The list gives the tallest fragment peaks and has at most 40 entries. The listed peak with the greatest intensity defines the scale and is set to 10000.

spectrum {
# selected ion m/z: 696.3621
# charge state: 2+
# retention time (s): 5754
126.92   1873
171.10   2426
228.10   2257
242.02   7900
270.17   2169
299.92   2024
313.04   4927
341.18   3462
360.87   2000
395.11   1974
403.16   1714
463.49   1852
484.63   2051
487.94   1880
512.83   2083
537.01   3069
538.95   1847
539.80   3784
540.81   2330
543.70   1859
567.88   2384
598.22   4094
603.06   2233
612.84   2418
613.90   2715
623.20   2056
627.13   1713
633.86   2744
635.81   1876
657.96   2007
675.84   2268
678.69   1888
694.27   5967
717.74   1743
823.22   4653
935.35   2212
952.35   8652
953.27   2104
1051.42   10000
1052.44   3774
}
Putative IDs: {"LGAVVEEGADYLR": "high, 99%"}
Modifications: none
Chemical formula: C61H98N16O21
Precursor mass error: +0.3 ppm
Explained intensity: 45%
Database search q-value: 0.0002
Matched peaks: 694.27 [y(6)] | 823.22 [y(7)] | 952.35 [y(8)] | 1051.42 [y(9)] | 171.10 [b(2)] | 242.02 [b(3)] | 341.18 [b(4)] | 270.17 [y(2)-18] | 403.16 [y(7)-18^2] | 935.35 [y(8)-17] | 953.27 [y(8) 13C] | 1052.44 [y(9) 13C]

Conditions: This one is from Cupriavidus necator H16. Sample details: strain: H16 (ATCC 17699); material: cell pellet; medium: defined minimal medium DSM 55 modified. The protease here was trypsin. Instrument for these spectra: Orbitrap Fusion Lumos. Fragment masses are of low resolution, good to about 0.5 m/z.